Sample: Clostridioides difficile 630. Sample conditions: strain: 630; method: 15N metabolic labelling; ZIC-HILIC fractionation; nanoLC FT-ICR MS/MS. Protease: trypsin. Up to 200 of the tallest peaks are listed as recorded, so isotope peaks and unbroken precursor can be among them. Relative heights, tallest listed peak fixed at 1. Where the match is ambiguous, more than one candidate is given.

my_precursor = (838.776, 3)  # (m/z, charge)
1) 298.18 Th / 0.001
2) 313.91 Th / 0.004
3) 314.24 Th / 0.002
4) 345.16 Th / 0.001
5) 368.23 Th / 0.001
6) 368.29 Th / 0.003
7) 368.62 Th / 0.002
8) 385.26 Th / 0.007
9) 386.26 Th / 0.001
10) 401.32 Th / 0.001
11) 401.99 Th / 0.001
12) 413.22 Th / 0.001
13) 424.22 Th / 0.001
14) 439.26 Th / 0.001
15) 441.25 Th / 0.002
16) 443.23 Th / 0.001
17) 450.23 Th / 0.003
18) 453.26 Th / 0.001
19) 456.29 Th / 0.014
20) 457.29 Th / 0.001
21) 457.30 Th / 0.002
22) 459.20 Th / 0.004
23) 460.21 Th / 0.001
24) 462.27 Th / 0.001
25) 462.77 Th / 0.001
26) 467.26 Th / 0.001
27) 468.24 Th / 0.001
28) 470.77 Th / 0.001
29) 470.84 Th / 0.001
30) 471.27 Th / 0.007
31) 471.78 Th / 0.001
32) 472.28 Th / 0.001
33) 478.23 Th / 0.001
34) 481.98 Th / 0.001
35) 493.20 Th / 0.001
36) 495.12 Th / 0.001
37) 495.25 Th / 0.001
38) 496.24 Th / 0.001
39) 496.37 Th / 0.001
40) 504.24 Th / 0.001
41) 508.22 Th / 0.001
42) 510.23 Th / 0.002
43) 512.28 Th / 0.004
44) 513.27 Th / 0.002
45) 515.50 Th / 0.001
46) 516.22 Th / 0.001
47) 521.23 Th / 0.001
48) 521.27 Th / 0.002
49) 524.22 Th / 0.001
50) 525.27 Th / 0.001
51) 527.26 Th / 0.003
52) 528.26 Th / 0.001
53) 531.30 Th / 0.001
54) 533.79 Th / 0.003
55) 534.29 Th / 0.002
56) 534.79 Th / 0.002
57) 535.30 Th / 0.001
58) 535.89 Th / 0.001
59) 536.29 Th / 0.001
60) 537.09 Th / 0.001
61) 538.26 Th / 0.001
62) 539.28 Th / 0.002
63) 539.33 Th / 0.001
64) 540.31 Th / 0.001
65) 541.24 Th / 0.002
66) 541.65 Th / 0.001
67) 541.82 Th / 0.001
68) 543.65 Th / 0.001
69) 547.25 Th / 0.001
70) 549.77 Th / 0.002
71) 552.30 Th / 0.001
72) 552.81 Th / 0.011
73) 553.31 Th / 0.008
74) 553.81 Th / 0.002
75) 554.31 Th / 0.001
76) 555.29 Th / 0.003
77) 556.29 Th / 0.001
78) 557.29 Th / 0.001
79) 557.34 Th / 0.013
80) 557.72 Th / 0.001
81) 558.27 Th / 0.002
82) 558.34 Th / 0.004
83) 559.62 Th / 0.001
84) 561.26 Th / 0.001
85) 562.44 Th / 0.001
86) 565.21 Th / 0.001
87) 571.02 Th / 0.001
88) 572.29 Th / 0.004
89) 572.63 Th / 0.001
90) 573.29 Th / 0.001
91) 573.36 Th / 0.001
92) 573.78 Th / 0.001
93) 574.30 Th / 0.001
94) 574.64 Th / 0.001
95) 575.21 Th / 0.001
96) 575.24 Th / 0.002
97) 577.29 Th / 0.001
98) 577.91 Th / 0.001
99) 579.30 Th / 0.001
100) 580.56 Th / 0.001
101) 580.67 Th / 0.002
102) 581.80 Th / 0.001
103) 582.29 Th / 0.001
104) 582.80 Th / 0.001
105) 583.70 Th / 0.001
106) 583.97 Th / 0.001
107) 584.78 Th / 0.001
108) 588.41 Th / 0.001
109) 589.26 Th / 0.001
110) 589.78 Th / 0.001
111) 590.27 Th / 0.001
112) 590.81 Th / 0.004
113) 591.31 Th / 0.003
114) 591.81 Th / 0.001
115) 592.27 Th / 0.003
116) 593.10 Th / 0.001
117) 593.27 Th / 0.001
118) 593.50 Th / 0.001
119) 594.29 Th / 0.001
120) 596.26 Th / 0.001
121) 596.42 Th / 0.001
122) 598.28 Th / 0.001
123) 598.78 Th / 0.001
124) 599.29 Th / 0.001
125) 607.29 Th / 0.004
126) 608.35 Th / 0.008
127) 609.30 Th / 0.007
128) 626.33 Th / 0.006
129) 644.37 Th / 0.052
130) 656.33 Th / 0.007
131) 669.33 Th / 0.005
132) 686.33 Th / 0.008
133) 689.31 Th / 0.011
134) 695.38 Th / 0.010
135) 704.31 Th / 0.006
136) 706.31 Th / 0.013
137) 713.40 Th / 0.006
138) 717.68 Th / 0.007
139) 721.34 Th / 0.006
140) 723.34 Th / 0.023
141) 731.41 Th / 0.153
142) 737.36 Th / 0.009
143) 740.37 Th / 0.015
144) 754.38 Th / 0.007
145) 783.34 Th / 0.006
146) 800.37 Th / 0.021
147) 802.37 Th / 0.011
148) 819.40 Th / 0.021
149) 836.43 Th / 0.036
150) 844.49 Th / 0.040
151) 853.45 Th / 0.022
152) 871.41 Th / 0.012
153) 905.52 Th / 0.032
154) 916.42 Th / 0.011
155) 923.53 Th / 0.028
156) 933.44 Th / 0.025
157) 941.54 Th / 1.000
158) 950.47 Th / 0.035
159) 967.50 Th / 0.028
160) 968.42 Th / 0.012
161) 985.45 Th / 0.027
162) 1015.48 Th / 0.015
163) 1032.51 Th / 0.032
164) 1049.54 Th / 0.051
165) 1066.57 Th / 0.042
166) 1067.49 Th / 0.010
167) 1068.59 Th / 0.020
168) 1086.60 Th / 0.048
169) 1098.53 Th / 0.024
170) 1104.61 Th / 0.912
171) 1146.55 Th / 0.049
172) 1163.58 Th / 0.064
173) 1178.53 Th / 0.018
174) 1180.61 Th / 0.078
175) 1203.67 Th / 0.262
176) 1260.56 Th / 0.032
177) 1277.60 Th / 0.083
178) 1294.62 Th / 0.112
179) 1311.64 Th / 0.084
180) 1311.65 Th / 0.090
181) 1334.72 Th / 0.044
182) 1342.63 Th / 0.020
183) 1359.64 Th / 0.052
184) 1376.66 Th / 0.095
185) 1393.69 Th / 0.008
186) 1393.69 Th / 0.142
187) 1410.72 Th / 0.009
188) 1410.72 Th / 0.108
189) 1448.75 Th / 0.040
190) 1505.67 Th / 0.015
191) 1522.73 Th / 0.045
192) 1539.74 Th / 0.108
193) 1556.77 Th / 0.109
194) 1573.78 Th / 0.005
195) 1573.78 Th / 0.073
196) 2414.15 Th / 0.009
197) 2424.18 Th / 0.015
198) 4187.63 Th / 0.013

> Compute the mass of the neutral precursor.
Multiplying (m/z − 1.00728) by 3 gives a neutral mass of 2513.306 Da.

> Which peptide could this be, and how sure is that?
VNLNANNLNVNMVYPISSTAPIR
Match confidence: confident, 99%

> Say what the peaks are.
* 298.18 = internal-PIS
* 345.16 = internal-VNM
* 368.23 = y3-NH3
* 385.26 = y3
* 386.26 = y3 M+1
* 413.22 = internal-NLNA
* 424.22 = b4-NH3
* 439.26 = y4-NH3
* 441.25 = b4
* 456.29 = y4
* 457.29 = y4 M+1
* 457.30 = y4 M+1
* 459.20 = internal-NVNM
* 460.21 = internal-NVNM M+1
* 462.27 = y9-H2O++
* 462.77 = y9-H2O++ M+1
* 471.27 = y9++
* 471.78 = y9++ M+1
* 472.28 = y9++ M+2
* 495.25 = b5-NH3
* 508.22 = internal-NMVY
* 512.28 = b5
* 539.33 = y5-H2O
* 540.31 = y5-NH3
* 552.81 = y10++
* 553.31 = y10++ M+1
* 553.81 = y10++ M+2
* 554.31 = y10++ M+3
* 557.29 = internal-PISSTA
* 557.34 = y5
* 558.34 = y5 M+1
* 609.30 = b6-NH3
* 626.33 = b6
* 644.37 = y6
* 713.40 = y7-H2O
* 723.34 = b7-NH3
* 731.41 = y7
* 740.37 = b7
* 836.43 = b8-NH3
* 844.49 = y8
* 853.45 = b8
* 923.53 = y9-H2O
* 941.54 = y9
* 950.47 = b9-NH3
* 967.50 = b9
* 1049.54 = b10-NH3
* 1066.57 = b10
* 1086.60 = y10-H2O
* 1104.61 = y10
* 1163.58 = b11-NH3
* 1180.61 = b11
* 1203.67 = y11
* 1294.62 = b12-NH3
* 1311.65 = b12
* 1334.72 = y12
* 1393.69 = b13-NH3
* 1410.72 = b13
* 1448.75 = y13
* 1556.77 = b14-NH3
* 1573.78 = b14

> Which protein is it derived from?
Staygreen protein domain-containing protein (CD630_36130, Q181L4), residues 2 to 24.

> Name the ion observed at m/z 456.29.
The identity of the m/z 456.29 peak is y4: the last 4 residues (APIR), charge 1+.

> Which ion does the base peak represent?
m/z: 941.54 | Ion: y9 | Description: the last 9 residues (PISSTAPIR), charge 1+

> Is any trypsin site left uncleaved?
Count: 0.